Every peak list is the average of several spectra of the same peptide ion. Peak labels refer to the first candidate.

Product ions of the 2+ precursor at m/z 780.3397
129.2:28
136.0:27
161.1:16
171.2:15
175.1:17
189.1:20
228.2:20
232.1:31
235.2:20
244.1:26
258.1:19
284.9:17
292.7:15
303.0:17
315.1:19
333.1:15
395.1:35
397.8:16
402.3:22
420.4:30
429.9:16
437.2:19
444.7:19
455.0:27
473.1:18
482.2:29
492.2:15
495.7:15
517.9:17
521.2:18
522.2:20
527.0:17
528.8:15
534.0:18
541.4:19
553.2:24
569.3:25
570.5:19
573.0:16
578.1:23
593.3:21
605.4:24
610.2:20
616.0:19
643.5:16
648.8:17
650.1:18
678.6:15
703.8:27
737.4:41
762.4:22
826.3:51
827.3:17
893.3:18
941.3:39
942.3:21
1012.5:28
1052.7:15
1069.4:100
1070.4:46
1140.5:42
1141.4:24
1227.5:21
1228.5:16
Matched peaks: {"y1": 175.1, "y2": 232.1, "y3": 395.1, "y4": 482.2, "y5": 553.2, "y7": 826.3, "y8": 941.3, "y9": 1012.5, "y10": 1069.4, "y11": 1140.5, "y12": 1227.5, "b2": 189.1, "b4": 333.1, "b4-H2O": 315.1, "b6-H2O": 473.1, "a2": 161.1, "immonium Y": 136.0, "y7 13C": 827.3, "y8 13C": 942.3, "y10 13C": 1070.4, "y11 13C": 1141.4, "y12 13C": 1228.5}
Call: STGSSAGADAW(ox)ASYGR
Confidence in the match: 99%
Modifications: oxidation on W11
Elemental formula: C64H94N20O26
Theoretical neutral mass: 1558.6648 Da
Matched intensity: 44%
Backbone bonds with an ion: 12 of 15
Order not shown by the fragments: S1-T2, G3-S4, A10-W11

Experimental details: organism=Zea mays. The fragments were produced by HCD. Fragment m/z values are accurate only to about 0.5.